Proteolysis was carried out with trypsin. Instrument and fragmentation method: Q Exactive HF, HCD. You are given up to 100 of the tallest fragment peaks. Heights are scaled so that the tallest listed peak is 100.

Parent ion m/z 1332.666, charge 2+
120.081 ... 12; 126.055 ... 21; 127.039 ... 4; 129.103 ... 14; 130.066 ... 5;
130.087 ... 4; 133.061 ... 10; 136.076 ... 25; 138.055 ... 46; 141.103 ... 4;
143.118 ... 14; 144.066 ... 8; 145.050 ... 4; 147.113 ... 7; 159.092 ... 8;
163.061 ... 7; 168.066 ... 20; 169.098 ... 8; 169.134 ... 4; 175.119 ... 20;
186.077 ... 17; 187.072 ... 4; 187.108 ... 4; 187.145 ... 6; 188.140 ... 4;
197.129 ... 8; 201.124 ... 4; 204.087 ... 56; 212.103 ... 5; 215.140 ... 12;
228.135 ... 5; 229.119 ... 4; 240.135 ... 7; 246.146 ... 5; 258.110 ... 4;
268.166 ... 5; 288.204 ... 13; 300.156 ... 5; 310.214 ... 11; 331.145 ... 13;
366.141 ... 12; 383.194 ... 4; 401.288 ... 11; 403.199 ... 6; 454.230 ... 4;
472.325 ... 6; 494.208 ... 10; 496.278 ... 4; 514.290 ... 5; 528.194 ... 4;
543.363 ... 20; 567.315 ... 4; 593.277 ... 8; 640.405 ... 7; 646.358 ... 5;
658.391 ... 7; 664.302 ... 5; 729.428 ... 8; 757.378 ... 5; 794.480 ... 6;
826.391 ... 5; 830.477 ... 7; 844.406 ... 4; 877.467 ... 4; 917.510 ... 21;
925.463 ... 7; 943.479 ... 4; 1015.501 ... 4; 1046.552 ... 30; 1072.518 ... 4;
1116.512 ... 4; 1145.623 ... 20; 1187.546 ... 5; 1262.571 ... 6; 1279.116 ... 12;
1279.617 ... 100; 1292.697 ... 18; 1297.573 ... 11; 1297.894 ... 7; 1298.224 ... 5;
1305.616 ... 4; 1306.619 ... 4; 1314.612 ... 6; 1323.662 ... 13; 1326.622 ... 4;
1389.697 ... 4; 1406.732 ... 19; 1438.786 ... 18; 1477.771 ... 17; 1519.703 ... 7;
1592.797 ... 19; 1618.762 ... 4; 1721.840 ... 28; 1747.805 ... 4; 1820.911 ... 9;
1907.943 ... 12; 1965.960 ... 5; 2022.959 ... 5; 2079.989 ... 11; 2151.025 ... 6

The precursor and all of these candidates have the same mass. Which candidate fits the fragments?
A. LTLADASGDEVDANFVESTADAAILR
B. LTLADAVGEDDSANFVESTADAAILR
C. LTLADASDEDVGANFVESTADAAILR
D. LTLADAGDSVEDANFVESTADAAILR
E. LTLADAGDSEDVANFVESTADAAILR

The answer is D.

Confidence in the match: very strong, 99%
Peak annotations:
y10: 1046.552
y16: 1721.840
y9: 917.510
y5: 543.363
y1: 175.119
y11: 1145.623
y15: 1592.797
y13: 1406.732
y12: 1292.697
y14: 1477.771
prec-H2O++: 1323.662
y2: 288.204
immonium F: 120.081
y18: 1907.943
b2: 215.140
y20: 2079.989
y3: 401.288
b3-H2O: 310.214
y17: 1820.911
int SV-H2O: 169.098
y7: 729.428
b2-H2O: 197.129
y8: 830.477
y6: 658.391
b10-H2O: 925.463
b15: 1519.703
y4: 472.325
y21: 2151.025
a2: 187.145
int LAD: 300.156
b8: 757.378
y19: 2022.959
b12: 1187.546
b9-H2O: 826.391
b5: 514.290
b9: 844.406
b16: 1618.762
b17: 1747.805
int VE: 229.119
b10: 943.479
b6-H2O: 567.315
int AD: 187.072
y13-NH3: 1389.697
int VE-CO: 201.124
b11: 1072.518
int ADA: 258.110
b5-H2O: 496.278
int SV: 187.108